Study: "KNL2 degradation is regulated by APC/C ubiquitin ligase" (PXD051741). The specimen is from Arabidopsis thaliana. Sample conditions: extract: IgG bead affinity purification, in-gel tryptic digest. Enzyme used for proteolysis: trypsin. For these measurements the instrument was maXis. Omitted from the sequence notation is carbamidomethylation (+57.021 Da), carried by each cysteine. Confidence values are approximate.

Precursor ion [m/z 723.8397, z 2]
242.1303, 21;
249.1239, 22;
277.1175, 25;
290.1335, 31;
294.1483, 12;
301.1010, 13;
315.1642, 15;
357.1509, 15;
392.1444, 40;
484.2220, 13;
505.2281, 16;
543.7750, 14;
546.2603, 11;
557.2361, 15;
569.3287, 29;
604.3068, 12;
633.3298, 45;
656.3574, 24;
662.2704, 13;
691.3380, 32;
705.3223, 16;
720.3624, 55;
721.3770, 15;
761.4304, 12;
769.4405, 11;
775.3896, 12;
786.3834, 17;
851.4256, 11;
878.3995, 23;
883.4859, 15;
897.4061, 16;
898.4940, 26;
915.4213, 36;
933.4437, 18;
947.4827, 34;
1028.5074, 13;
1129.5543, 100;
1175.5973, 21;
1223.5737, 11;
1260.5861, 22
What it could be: {"WMTLENSQFYK": "99%"}
Molecular formula: C67H95N15O19S | Calculated monoisotopic mass: 1445.6649 Da | Error: -0.1 ppm | Share of listed intensity explained: 26% | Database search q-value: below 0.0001 | Order taken from the database: N6-K11
Annotation: 786.3834 (y6), 915.4213 (y7), 1028.5074 (y8), 1129.5543 (y9), 1260.5861 (y10), 897.4061 (y7-H2O), 290.1335 (a2)